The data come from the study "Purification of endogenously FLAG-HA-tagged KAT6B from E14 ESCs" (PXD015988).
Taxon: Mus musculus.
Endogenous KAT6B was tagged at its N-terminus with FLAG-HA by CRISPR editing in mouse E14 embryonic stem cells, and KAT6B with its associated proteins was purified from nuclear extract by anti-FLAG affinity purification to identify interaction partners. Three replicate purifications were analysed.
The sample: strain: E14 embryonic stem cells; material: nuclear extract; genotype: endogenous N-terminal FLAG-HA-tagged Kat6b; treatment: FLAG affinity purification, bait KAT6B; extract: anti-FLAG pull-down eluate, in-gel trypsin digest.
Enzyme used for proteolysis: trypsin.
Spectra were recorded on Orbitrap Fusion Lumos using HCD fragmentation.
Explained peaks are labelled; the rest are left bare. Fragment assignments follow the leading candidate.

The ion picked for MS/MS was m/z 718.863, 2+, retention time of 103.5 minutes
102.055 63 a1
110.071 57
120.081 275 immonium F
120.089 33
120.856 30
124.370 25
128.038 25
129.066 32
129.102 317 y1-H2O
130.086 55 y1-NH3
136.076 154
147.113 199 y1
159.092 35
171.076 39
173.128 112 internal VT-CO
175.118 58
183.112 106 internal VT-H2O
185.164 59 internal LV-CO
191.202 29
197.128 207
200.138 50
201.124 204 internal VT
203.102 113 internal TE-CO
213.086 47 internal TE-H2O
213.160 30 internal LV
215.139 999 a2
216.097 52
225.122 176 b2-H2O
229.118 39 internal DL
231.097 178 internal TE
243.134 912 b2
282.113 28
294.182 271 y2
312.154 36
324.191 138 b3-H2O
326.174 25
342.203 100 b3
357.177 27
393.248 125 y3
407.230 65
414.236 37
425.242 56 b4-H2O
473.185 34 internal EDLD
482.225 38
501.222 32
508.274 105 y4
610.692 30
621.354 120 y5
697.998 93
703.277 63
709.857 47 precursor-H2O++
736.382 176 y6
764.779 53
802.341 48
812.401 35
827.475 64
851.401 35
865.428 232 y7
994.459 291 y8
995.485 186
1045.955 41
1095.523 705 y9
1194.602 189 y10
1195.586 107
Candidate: ELVTEEDLDVFK (0.99)
Modifications: none; Cleavages seen: 10 of 11; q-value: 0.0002; Taxon: Mus musculus